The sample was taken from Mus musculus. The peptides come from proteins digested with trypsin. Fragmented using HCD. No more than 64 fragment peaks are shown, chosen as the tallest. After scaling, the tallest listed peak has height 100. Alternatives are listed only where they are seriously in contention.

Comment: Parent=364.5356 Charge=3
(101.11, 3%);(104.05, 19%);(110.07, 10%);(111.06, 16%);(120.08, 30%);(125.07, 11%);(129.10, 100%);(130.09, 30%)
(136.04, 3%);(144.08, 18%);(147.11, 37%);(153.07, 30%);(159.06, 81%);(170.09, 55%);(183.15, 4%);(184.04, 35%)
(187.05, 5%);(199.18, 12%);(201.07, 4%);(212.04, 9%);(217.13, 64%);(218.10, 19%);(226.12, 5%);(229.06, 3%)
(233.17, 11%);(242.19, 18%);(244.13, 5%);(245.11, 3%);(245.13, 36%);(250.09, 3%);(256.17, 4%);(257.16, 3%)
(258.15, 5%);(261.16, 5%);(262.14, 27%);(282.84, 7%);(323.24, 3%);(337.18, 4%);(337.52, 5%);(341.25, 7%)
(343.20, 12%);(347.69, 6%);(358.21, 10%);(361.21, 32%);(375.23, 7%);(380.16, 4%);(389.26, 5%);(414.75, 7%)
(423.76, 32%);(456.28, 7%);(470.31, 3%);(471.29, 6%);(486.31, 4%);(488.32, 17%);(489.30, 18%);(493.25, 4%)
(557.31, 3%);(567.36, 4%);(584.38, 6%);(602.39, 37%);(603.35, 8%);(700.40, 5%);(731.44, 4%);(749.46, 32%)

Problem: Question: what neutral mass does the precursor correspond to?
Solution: 1090.585 Da, found by subtracting 1.00728 from the m/z and multiplying the difference by 3.

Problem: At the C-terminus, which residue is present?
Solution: K = lysine.

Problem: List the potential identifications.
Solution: {"NMPFLKVDK": 0.99}

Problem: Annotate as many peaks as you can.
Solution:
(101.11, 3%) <imm(K)>;(104.05, 19%) <imm(M)>;(110.07, 10%) <?>;(111.06, 16%) <?>;(120.08, 30%) <imm(F)>;(125.07, 11%) <?>;(129.10, 100%) <y1-H2O+>;(130.09, 30%) <y1-NH3+>
(136.04, 3%) <?>;(144.08, 18%) <?>;(147.11, 37%) <y1+>;(153.07, 30%) <?>;(159.06, 81%) <?>;(170.09, 55%) <?>;(183.15, 4%) <?>;(184.04, 35%) <?>
(187.05, 5%) <?>;(199.18, 12%) <?>;(201.07, 4%) <?>;(212.04, 9%) <?>;(217.13, 64%) <?>;(218.10, 19%) <a2+>;(226.12, 5%) <?>;(229.06, 3%) <b2-NH3+>
(233.17, 11%) <?>;(242.19, 18%) <?>;(244.13, 5%) <y2-H2O+>;(245.11, 3%) <y2-NH3+>;(245.13, 36%) <?>;(250.09, 3%) <?>;(256.17, 4%) <?>;(257.16, 3%) <?>
(258.15, 5%) <?>;(261.16, 5%) <?>;(262.14, 27%) <y2+>;(282.84, 7%) <y7+++>;(323.24, 3%) <?>;(337.18, 4%) <?>;(337.52, 5%) <?>;(341.25, 7%) <int. LKV>
(343.20, 12%) <y3-H2O+>;(347.69, 6%) <?>;(358.21, 10%) <int. PFL>;(361.21, 32%) <y3+>;(375.23, 7%) <y6++>;(380.16, 4%) <?>;(389.26, 5%) <int. FLK>;(414.75, 7%) <y7-H2O++>
(423.76, 32%) <y7++>;(456.28, 7%) <int. LKVD>;(470.31, 3%) <?>;(471.29, 6%) <y4-H2O+>;(486.31, 4%) <int. PFLK>;(488.32, 17%) <int. FLKV>;(489.30, 18%) <y4+>;(493.25, 4%) <?>
(557.31, 3%) <?>;(567.36, 4%) <?>;(584.38, 6%) <y5-H2O+>;(602.39, 37%) <y5+>;(603.35, 8%) <?>;(700.40, 5%) <int. PFLKVD>;(731.44, 4%) <y6-H2O+>;(749.46, 32%) <y6+>